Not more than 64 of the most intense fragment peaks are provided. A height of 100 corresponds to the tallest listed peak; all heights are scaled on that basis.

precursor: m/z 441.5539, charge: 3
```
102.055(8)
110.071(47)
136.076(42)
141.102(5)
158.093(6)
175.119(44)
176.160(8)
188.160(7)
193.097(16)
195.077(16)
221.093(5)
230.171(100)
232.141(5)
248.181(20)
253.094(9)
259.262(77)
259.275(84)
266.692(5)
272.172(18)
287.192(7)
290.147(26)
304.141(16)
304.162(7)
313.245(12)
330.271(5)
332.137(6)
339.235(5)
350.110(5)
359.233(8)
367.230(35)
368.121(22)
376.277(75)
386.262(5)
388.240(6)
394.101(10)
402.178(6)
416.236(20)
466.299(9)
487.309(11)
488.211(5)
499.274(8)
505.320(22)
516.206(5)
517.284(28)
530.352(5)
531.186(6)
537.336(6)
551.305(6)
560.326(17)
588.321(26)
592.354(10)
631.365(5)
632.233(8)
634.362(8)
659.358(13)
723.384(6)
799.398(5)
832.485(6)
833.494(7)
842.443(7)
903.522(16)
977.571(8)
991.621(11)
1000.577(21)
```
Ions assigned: 102.06: imm E, 158.09: y1-NH3, 175.12: y1, 230.17: whole tag, 287.19: b1, 290.15: y2, 388.24: a2, 416.24: b2, 499.27: b3-H2O, 517.28: b3, 560.33: a4, 588.32: b4, 631.37: a5, 659.36: b5
Peptide call: [+229.1629]-GETAAIM[+15.9949]NDR
Chance of being right: 0.90
PTMs: a TMT 6/10/11-plex tag on the N-terminus and oxidation on M7; Theoretical neutral mass: 1321.6499 Da; Precursor error: -7.6 ppm; Share of listed intensity explained: 29%; Bonds covered: 7 of 9; Source protein: Surfactin synthase subunit 2 (srfAB, Q04747); Protein's organism: Bacillus subtilis

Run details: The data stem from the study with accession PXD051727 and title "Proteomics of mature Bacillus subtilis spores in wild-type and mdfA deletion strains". Species: Bacillus subtilis PY79. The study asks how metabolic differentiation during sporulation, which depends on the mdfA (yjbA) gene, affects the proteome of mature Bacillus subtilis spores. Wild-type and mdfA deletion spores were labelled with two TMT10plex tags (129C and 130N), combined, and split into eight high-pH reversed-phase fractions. Experimental condition: strain: PY79; material: mature spores; extract: high pH reversed-phase peptide fraction; fraction: 1. Digestion of the proteins employed trypsin. The mass spectrometer used for acquisition was Orbitrap Fusion.